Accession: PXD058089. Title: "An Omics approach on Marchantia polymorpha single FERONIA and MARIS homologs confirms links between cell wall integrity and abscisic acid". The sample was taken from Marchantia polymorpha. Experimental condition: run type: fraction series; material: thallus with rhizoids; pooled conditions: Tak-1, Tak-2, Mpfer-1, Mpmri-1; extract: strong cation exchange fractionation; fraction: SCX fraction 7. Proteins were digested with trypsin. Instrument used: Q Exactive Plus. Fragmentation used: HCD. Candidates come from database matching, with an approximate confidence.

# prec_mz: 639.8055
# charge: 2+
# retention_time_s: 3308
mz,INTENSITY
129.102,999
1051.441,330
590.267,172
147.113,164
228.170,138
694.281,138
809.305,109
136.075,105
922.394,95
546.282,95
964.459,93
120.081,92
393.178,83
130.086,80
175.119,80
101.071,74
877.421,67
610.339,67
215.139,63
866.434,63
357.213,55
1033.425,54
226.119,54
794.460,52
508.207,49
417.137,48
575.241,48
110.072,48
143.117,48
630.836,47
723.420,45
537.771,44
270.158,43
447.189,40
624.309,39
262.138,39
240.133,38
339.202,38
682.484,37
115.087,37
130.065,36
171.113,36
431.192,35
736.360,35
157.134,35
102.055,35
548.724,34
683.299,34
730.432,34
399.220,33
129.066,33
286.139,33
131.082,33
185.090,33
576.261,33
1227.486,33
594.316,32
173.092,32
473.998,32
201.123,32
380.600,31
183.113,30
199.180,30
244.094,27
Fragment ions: {"147.11": "y1 +K", "262.14": "y2 +D", "393.18": "y3 +M", "508.21": "y4 +D", "694.28": "y5 +W", "809.31": "y6 +D", "922.39": "y7 +L", "1051.44": "y8 +E", "590.27": "y9++ +K", "228.17": "b2 +VK", "357.21": "b3 +E", "129.10": "y1-H2O", "130.09": "y1-NH3", "1033.43": "y8-H2O", "339.20": "b3-H2O", "417.14": "DWD internal", "102.06": "imm E"}
Peptide: VKELDWDMDK
Certainty: 0.99
Competing matches: none found
Modifications: none | Elemental formula: C56H87N13O19S | Calculated mass: 1277.5962 Da | Error: +0.2 ppm | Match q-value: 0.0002 | Residues the ladder does not order: none